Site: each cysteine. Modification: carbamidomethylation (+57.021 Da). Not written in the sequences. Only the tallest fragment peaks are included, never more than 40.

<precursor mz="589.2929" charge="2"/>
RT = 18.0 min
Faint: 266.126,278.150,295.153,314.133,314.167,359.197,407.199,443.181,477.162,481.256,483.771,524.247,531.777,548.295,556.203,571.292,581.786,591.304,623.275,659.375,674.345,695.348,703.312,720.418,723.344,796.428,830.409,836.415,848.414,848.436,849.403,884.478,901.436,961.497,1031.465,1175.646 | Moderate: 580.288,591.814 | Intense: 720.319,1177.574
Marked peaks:
mz,ion
278.150,y2
407.199,y3
623.275,y5
720.319,y6
848.414,y7
961.497,y8
481.256,y8++
531.777,y9++
1031.465,b9
830.409,y7-H2O
580.288,precursor-H2O++
1177.574,precursor
314.133,int PSE
477.162,int SEEM
Peptide: DTIKPSEEMK [99%]
Molecular formula: C49H84N12O19S | Calculated mass: 1176.5696 Da | Precursor mass error: +1.4 ppm | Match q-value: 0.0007 | From protein: TonB-dependent receptor (CCNA_02048, A0A0H3C9P0) | Residues: 166-175 | Organism: Caulobacter vibrioides | Peptide ends: one end was not made by the enzyme

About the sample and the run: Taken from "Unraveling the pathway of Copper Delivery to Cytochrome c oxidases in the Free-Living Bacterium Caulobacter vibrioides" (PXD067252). The sample was prepared from Caulobacter vibrioides NA1000. The sample: strain: NA1000; material: whole cells. Digested with trypsin. Measurements were performed with timsTOF Pro as the instrument.